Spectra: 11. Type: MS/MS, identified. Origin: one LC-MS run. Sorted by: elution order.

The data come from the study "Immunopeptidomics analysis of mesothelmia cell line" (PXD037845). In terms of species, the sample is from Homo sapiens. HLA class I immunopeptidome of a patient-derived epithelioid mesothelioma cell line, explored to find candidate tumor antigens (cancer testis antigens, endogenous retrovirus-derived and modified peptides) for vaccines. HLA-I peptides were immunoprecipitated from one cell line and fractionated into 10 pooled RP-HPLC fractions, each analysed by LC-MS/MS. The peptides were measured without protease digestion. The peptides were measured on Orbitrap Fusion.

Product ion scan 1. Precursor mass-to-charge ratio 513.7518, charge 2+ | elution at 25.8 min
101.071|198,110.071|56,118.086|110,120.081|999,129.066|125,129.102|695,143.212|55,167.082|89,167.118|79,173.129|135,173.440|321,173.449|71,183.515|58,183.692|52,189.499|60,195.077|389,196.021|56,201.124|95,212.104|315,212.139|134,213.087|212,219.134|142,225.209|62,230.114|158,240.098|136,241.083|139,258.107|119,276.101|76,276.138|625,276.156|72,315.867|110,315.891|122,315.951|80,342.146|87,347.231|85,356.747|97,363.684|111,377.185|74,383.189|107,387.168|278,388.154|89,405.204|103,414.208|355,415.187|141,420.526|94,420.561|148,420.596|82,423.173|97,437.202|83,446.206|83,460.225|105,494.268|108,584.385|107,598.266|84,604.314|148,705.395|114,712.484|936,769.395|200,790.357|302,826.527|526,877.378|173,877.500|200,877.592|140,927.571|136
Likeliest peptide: QEFQM(+15.99)KTV
Certainty: 0.99
Matched peaks: 101.071 -> a1 | 118.086 -> y1 | 120.081 -> F immonium | 201.124 -> y2-18 | 219.134 -> y2 | 230.114 -> a2 | 240.098 -> b2-18 | 241.083 -> b2-17 | 258.107 -> b2 | 347.231 -> y3 | 377.185 -> a3 | 387.168 -> b3-18 | 388.154 -> b3-17 | 423.173 -> FQM(+15.99) internal | 446.206 -> b7-18^2 | 494.268 -> y4 | 604.314 -> y5-18 | 705.395 -> y6-64 | 769.395 -> y6 | 790.357 -> b6-18

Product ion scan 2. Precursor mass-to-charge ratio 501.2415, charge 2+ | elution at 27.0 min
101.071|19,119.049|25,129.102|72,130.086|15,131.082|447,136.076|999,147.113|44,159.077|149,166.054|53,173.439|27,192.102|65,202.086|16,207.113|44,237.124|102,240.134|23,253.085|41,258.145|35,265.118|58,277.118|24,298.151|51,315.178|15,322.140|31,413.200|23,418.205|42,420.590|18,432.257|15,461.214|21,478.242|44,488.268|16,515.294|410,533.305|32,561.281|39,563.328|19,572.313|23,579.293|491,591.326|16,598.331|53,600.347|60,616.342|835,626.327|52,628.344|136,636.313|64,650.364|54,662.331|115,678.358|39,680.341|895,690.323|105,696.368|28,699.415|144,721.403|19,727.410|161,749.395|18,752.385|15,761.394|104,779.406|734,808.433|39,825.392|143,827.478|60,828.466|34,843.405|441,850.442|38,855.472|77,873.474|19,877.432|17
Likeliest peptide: SAYTGRLSM(+15.99)
Certainty: 0.99
Matched peaks: 131.082 -> a2 | 136.076 -> Y immonium | 159.077 -> b2 | 166.054 -> y1 | 237.124 -> YT-28 internal | 253.085 -> y2 | 265.118 -> YT internal | 315.178 -> TGR internal | 322.140 -> b3 | 413.200 -> y7-18^2 | 478.242 -> YTGR internal | 515.294 -> y5-64 | 561.281 -> y5-18 | 579.293 -> y5 | 616.342 -> y6-64 | 636.313 -> b6 | 662.331 -> y6-18 | 680.341 -> y6 | 721.403 -> a7 | 749.395 -> b7 | 779.406 -> y7-64 | 825.392 -> y7-18 | 843.405 -> y7 | 850.442 -> y8-64

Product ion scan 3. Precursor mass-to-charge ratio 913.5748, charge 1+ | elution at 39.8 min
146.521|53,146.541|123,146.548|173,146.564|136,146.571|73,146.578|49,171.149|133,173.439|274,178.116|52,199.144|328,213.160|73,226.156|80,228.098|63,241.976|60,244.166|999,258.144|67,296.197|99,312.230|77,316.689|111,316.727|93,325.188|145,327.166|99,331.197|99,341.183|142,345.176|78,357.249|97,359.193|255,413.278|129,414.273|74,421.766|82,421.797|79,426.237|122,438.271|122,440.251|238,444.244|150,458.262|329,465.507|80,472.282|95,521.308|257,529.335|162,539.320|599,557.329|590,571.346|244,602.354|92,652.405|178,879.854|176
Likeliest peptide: VVLTSGIPK
Certainty: 0.99
Matched peaks: 171.149 -> a2 | 199.144 -> b2 | 213.160 -> VL internal | 226.156 -> y2-18 | 244.166 -> y2 | 258.144 -> SGI internal | 312.230 -> b3 | 357.249 -> y3 | 359.193 -> LTSG internal | 413.278 -> b4 | 414.273 -> y4 | 529.335 -> a6 | 539.320 -> b6-18 | 557.329 -> b6 | 602.354 -> y6 | 652.405 -> b7-18

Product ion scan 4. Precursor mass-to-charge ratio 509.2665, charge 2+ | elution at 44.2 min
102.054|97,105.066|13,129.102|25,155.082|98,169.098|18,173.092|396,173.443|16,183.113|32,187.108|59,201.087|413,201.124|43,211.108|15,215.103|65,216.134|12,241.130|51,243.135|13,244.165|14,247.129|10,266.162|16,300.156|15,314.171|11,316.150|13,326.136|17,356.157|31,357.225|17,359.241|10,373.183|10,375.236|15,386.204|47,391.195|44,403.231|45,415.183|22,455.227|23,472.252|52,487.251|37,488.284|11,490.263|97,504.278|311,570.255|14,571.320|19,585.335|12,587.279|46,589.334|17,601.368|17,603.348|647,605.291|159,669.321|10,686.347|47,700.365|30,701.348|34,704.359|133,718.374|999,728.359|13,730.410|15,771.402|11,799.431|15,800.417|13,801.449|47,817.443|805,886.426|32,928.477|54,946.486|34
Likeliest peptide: AEVDVTRDI
Certainty: 0.99
Matched peaks: 173.092 -> a2 | 183.113 -> VT-18 internal | 187.108 -> VD-28 internal | 201.087 -> b2 | 201.124 -> VT internal | 215.103 -> VD internal | 247.129 -> y2 | 300.156 -> b3 | 314.171 -> VDV internal | 316.150 -> DVT internal | 357.225 -> VTR internal | 373.183 -> TRD internal | 386.204 -> b7^2 | 403.231 -> y3 | 415.183 -> b4 | 472.252 -> DVTR internal | 487.251 -> y4-17 | 504.278 -> y4 | 585.335 -> y5-18 | 603.348 -> y5 | 700.365 -> y6-18 | 701.348 -> y6-17 | 718.374 -> y6 | 771.402 -> b7 | 799.431 -> y7-18 | 800.417 -> y7-17 | 817.443 -> y7 | 886.426 -> b8 | 928.477 -> y8-18 | 946.486 -> y8

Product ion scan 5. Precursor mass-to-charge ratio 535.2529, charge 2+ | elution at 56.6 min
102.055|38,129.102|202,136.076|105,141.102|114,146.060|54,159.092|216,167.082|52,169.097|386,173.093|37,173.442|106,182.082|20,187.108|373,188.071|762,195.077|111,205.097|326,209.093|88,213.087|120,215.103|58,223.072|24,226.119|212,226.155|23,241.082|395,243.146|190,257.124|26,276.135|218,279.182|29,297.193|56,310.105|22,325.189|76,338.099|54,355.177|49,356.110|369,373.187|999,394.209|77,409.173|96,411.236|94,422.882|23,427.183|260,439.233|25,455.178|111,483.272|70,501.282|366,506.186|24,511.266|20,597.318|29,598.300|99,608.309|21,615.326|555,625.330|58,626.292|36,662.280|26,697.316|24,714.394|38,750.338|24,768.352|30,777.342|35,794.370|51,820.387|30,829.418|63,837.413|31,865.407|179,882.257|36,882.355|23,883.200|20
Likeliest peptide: (-17.03)-QEDVNKPAW
Certainty: 0.99
Matched peaks: 102.055 -> E immonium | 141.102 -> PA-28 internal | 159.092 -> W immonium | 169.097 -> PA internal | 187.108 -> DV-28 internal | 205.097 -> y1 | 213.087 -> a2 | 215.103 -> DV internal | 223.072 -> b2-18 | 226.155 -> KP internal | 241.082 -> b2 | 243.146 -> NK internal | 276.135 -> y2 | 297.193 -> KPA internal | 338.099 -> b3-18 | 355.177 -> y3-18 | 356.110 -> b3 | 373.187 -> y3 | 411.236 -> NKPA internal | 427.183 -> a4 | 455.178 -> b4 | 483.272 -> y4-18 | 501.282 -> y4 | 598.300 -> y5-17 | 615.326 -> y5 | 697.316 -> b6 | 714.394 -> y6 | 777.342 -> b7-17 | 794.370 -> b7 | 829.418 -> y7 | 837.413 -> a8 | 865.407 -> b8

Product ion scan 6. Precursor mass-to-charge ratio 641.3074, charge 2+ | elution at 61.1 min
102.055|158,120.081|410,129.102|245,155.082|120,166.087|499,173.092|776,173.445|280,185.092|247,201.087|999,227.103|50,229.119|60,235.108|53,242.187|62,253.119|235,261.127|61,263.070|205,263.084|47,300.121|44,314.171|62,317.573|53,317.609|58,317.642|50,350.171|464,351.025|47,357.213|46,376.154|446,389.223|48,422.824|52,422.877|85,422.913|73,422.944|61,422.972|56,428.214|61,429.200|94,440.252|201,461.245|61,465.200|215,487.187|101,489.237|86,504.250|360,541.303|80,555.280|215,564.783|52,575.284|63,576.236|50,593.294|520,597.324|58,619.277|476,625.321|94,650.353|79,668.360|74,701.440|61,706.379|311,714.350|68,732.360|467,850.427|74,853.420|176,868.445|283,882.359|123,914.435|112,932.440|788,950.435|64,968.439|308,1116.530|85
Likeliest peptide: AELDM(+15.99)LKDPSF
Certainty: 0.99
Matched peaks: 102.055 -> E immonium | 120.081 -> F immonium | 166.087 -> y1 | 173.092 -> a2 | 185.092 -> PS internal | 201.087 -> b2 | 229.119 -> LD internal | 235.108 -> y2-18 | 242.187 -> LK internal | 253.119 -> y2 | 261.127 -> M(+15.99)L internal | 263.070 -> DM(+15.99) internal | 300.121 -> DPS internal | 314.171 -> b3 | 350.171 -> y3 | 357.213 -> LKD internal | 376.154 -> LDM(+15.99) internal | 389.223 -> M(+15.99)LK internal | 428.214 -> KDPS internal | 429.200 -> b4 | 465.200 -> y4 | 489.237 -> LDM(+15.99)L internal | 504.250 -> DM(+15.99)LK internal | 575.284 -> y5-18 | 576.236 -> b5 | 593.294 -> y5 | 625.321 -> b6-64 | 706.379 -> y6 | 853.420 -> y7 | 868.445 -> b8-64 | 914.435 -> b8-18 | 932.440 -> b8 | 950.435 -> y8-18 | 968.439 -> y8 | 1116.530 -> b10

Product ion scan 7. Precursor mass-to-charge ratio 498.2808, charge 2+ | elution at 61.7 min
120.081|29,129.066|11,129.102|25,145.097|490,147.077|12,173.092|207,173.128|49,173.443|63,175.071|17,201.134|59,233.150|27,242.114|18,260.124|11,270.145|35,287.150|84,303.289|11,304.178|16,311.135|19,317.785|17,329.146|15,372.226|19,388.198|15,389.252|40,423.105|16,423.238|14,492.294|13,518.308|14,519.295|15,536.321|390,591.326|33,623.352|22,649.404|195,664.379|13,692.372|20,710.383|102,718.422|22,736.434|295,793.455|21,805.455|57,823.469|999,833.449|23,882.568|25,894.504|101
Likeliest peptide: TASSIFRTL
Certainty: 0.99
Matched peaks: 120.081 -> F immonium | 145.097 -> a2 | 147.077 -> SS-28 internal | 173.092 -> b2 | 175.071 -> SS internal | 233.150 -> y2 | 242.114 -> b3-18 | 260.124 -> b3 | 304.178 -> FR internal | 329.146 -> b4-18 | 372.226 -> y3-17 | 389.252 -> y3 | 518.308 -> y4-18 | 519.295 -> y4-17 | 536.321 -> y4 | 649.404 -> y5 | 718.422 -> y6-18 | 736.434 -> y6 | 805.455 -> y7-18 | 823.469 -> y7 | 894.504 -> y8

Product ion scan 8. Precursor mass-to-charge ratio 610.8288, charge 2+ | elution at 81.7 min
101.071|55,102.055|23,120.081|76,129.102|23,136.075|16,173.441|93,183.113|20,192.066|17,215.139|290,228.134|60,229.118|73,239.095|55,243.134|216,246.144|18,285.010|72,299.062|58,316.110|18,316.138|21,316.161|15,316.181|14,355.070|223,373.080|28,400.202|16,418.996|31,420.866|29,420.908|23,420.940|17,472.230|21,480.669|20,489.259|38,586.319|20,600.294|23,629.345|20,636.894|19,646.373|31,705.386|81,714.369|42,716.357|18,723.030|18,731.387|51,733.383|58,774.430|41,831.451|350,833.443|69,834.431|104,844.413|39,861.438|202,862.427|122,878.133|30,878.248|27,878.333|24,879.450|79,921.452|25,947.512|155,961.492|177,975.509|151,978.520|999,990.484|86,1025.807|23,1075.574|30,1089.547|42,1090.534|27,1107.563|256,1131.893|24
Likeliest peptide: IEFGQRMLQV
Certainty: 0.99
Matched peaks: 101.071 -> Q immonium | 102.055 -> E immonium | 120.081 -> F immonium | 215.139 -> a2 | 228.134 -> y2-18 | 229.118 -> y2-17 | 243.134 -> b2 | 246.144 -> y2 | 489.259 -> FGQR internal | 629.345 -> y5-17 | 646.373 -> y5 | 731.387 -> b6 | 774.430 -> y6 | 831.451 -> y7 | 834.431 -> a7 | 844.413 -> b7-18 | 862.427 -> b7 | 947.512 -> a8 | 961.492 -> y8-17 | 975.509 -> b8 | 978.520 -> y8 | 1089.547 -> y9-18 | 1090.534 -> y9-17 | 1107.563 -> y9

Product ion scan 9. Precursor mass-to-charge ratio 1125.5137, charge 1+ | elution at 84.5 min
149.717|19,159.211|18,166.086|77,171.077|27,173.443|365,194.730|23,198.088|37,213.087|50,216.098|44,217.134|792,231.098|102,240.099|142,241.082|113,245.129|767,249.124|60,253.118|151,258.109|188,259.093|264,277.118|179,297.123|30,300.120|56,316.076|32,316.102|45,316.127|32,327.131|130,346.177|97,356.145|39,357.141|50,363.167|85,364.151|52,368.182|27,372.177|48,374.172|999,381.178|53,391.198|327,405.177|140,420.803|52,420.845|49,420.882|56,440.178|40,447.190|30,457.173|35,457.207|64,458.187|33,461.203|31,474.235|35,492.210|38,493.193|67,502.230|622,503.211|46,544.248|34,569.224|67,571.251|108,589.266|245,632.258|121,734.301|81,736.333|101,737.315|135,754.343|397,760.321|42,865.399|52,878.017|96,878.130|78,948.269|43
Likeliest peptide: EEIPFEQSF
Certainty: 0.99
Matched peaks: 166.086 -> y1 | 231.098 -> a2 | 253.118 -> y2 | 259.093 -> b2 | 363.167 -> y3-18 | 372.177 -> b3 | 381.178 -> y3 | 492.210 -> y4-18 | 493.193 -> y4-17 | 736.333 -> y6-18 | 737.315 -> y6-17 | 754.343 -> y6

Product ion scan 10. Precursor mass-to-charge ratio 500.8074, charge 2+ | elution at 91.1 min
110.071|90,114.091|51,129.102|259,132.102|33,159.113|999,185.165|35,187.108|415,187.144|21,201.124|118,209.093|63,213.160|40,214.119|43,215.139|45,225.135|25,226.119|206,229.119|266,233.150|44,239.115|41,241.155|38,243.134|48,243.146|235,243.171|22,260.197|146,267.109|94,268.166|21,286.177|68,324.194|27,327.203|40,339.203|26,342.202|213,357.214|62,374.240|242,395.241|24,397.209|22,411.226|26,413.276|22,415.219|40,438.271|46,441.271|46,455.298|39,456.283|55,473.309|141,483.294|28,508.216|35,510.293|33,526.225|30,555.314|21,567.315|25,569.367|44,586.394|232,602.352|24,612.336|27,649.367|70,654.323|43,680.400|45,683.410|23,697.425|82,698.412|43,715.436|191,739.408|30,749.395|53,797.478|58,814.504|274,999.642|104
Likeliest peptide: SVVELVNKL
Certainty: 0.99
Matched peaks: 114.091 -> y1-18 | 132.102 -> y1 | 159.113 -> a2 | 185.165 -> LV-28 internal | 187.108 -> b2 | 201.124 -> VE-28 internal | 213.160 -> LV internal | 214.119 -> VN internal | 215.139 -> EL-28 internal | 229.119 -> VE internal | 243.134 -> EL internal | 243.146 -> NK internal | 243.171 -> y2-17 | 260.197 -> y2 | 268.166 -> b3-18 | 286.177 -> b3 | 324.194 -> VEL-18 internal | 327.203 -> LVN internal | 342.202 -> VEL internal | 357.214 -> y3-17 | 374.240 -> y3 | 397.209 -> b4-18 | 415.219 -> b4 | 441.271 -> VVEL internal | 455.298 -> y4-18 | 456.283 -> y4-17 | 473.309 -> y4 | 510.293 -> b5-18 | 569.367 -> y5-17 | 586.394 -> y5 | 697.425 -> y6-18 | 698.412 -> y6-17 | 715.436 -> y6 | 797.478 -> y7-17 | 814.504 -> y7

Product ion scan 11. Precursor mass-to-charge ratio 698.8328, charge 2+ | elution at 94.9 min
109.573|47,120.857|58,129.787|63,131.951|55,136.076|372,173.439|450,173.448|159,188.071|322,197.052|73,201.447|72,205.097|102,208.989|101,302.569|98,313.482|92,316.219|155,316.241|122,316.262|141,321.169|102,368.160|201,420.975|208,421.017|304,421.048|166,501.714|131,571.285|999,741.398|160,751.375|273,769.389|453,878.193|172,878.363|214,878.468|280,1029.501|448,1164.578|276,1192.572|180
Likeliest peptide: REGIDPTPYYW
Certainty: 0.90
Matched peaks: 136.076 -> Y immonium | 205.097 -> y1 | 368.160 -> y2 | 571.285 -> b5 | 751.375 -> b7-18 | 769.389 -> b7 | 1029.501 -> b9 | 1164.578 -> a10 | 1192.572 -> b10